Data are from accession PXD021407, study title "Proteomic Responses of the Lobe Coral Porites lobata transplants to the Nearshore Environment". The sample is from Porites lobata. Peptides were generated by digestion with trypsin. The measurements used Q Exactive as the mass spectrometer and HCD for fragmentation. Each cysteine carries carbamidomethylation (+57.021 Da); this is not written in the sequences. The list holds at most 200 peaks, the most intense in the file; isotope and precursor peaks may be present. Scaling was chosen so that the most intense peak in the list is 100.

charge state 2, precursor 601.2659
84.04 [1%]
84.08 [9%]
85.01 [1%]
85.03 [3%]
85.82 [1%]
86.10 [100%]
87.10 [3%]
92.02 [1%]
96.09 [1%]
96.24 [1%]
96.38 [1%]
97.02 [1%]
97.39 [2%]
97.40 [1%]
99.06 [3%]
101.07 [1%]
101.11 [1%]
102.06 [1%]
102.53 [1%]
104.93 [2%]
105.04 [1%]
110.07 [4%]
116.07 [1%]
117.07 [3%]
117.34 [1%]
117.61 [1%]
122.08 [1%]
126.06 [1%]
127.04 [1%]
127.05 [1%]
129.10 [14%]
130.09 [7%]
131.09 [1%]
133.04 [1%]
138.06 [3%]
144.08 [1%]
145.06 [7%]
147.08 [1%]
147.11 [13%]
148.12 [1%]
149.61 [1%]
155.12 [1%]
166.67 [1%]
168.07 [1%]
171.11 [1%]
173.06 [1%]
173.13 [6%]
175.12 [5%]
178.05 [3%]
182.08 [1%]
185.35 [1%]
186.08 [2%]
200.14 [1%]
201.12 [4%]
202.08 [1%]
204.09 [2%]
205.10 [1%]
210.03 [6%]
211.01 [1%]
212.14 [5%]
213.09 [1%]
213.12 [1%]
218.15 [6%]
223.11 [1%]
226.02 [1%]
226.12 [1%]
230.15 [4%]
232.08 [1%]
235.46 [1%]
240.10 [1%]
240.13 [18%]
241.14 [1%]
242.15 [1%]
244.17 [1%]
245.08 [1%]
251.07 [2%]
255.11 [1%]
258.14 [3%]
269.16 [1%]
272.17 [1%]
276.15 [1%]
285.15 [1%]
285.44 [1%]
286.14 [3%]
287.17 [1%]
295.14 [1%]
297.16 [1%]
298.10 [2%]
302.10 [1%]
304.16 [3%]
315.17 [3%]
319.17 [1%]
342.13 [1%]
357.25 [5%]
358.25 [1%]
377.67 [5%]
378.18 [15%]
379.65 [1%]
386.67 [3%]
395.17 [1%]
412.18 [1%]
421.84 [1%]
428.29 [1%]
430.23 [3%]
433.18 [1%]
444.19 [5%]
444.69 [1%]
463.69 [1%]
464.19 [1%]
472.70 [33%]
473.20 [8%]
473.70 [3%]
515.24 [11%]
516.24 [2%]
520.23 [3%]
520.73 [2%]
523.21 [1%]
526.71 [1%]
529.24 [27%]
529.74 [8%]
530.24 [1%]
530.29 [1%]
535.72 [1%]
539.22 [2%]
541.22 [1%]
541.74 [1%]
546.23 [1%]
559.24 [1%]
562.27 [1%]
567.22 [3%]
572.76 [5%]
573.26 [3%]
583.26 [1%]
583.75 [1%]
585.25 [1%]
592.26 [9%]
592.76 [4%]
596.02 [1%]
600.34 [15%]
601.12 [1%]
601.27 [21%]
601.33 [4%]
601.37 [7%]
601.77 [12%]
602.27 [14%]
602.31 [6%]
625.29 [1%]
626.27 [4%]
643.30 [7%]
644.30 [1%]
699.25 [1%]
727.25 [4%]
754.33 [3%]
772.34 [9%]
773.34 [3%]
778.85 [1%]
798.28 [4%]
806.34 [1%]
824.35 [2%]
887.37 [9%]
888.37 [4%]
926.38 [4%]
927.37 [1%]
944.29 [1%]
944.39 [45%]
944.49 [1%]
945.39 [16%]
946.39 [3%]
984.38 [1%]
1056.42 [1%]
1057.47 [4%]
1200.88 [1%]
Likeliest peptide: GSIGDEQHCAK (0.99)
Chemical formula: C47H76N16O19S; Monoisotopic mass: 1200.5193 Da; Explained intensity: 77%; Protein match: Uncharacterized protein (PLOB_00015154, A0ABN8R4R2); Species: Porites lobata; Residues whose order the peaks leave open: none
Annotation: E-H2O immonium at 84.04; K-NH3 immonium at 84.08; L/I immonium at 86.10; L/I immonium 13C at 87.10; Q immonium at 101.07; K immonium at 101.11; E immonium at 102.06; H immonium at 110.07; a2 at 117.07; b2-H2O at 127.05; y1-H2O at 129.10; y1-NH3 at 130.09; y1-NH3 13C at 131.09; C(cam) immonium at 133.04; b2 at 145.06; y1 at 147.11; y1 13C at 148.12; IG internal at 171.11; GD internal at 173.06; y2-H2O at 200.14; y2-NH3 at 201.12; y2 at 218.15; a3 at 230.15; CA internal at 232.08; b3-H2O at 240.13; b3-H2O 13C at 241.14; DE internal at 245.08; b3 at 258.14; IGD internal at 286.14; a4 at 287.17; b4-H2O at 297.16; HC internal at 298.10; GDE internal at 302.10; b4 at 315.17; y6-H2O++ at 377.67; y3 at 378.18; y6++ at 386.67; EQH internal at 395.17; b5-H2O at 412.18; y7++ at 444.19; y7++ 13C at 444.69; y8-H2O++ at 463.69; y8-H2O++ 13C at 464.19; y8++ at 472.70; y8++ 13C at 473.20; y8++ 13C2 at 473.70; y4 at 515.24; y4 13C at 516.24; y9-H2O++ at 520.23; y9++ at 529.24; y9++ 13C at 529.74; y9++ 13C2 at 530.24; b6-H2O at 541.22; b6 at 559.24; y10++ at 572.76; y10++ 13C at 573.26; parent-H2O++ at 592.26; parent-H2O++ 13C at 592.76; parent++ at 601.27; parent++ 13C at 601.77; parent++ 13C2 at 602.27; y5-NH3 at 626.27; y5 at 643.30; y5 13C at 644.30; y6-H2O at 754.33; y6 at 772.34; y6 13C at 773.34; b8-H2O at 806.34; b8 at 824.35; y7 at 887.37; y7 13C at 888.37; y8-H2O at 926.38; y8-NH3 at 927.37; y8 at 944.39; y8 13C at 945.39; y8 13C2 at 946.39; b9 at 984.38; y9 at 1057.47